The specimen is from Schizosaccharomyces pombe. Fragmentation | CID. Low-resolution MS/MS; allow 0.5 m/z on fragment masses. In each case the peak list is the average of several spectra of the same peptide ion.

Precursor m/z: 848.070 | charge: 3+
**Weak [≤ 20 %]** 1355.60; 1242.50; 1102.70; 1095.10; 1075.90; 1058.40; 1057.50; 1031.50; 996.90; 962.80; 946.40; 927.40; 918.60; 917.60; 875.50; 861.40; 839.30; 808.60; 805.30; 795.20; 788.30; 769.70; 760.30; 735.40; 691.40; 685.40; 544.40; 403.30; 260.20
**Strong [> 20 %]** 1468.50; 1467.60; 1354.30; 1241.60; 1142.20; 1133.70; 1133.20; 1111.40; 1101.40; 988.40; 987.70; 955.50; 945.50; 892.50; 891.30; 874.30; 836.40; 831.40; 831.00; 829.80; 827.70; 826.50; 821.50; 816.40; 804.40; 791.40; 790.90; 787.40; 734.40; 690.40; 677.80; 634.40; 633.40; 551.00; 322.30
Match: VC(cam)YQPEDTTFIIIASNGPDVM(ox)R
Certainty: secure
Mods: carbamidomethylation on C2 and oxidation on M21
Elemental formula: C110H172N28O37S2
Intensity explained: 45%
Residues the ladder does not order: V1-C2, Y3-Q4, P5-F10, P18-V20, M21-R22
Fragment ions: {"b2": 260.20, "y2": 322.30, "y5": 633.40, "y5 iso1": 634.40, "b11++": 677.80, "y6": 690.40, "y6 iso1": 691.40, "b12++": 734.40, "b6-NH3": 760.30, "b13++": 790.90, "y7": 804.40, "y7 iso1": 805.30, "y8": 891.30, "b16++": 927.40, "y9-NH3": 945.50, "y9-NH3 iso1": 946.40, "b17++": 955.50, "y18++": 996.90, "y10-H2O": 1057.50, "y10-H2O iso1": 1058.40, "b20++": 1111.40, "y20++": 1142.20, "b10": 1241.60, "b10 iso1": 1242.50, "b12": 1467.60, "b12 iso1": 1468.50}